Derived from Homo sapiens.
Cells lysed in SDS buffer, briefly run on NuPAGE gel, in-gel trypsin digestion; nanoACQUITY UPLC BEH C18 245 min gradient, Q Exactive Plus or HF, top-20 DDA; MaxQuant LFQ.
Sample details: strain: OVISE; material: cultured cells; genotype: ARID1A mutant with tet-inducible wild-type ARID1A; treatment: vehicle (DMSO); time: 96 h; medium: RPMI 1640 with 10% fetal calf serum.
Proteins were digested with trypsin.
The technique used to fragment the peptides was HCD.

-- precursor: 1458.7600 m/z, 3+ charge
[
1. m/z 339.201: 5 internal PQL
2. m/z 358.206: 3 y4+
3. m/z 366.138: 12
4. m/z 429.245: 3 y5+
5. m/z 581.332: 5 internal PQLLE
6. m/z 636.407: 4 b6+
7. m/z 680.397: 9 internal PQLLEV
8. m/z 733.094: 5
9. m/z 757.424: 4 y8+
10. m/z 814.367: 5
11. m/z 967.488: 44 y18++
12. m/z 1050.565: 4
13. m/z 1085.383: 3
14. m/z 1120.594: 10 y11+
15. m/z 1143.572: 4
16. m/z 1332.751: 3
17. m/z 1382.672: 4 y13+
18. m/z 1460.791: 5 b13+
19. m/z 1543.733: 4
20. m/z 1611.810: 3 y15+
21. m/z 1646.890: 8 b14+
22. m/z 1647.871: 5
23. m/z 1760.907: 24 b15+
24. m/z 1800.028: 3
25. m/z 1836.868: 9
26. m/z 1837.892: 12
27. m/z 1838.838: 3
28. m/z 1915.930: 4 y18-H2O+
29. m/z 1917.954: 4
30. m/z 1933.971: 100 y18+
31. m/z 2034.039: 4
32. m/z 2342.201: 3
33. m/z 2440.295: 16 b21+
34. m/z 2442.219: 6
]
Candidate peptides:
* SPLKPLPLEEQVEWNPQLLEVPPQTQFDYTVTNLAGGPK selected as M+1 (85%)
Modifications: none
Chemical formula: C201H310N48O61
Calculated mass: 4372.2631 Da
Explained intensity: 74%
Backbone bonds with an ion: 11 of 38
Protein's organism: Homo sapiens
Order not shown by the fragments: S1-L6, P7-E13, P16-V21, P22-Q24, T25-Q26, F27-D28, Y29-V31, T32-L34, G36-K39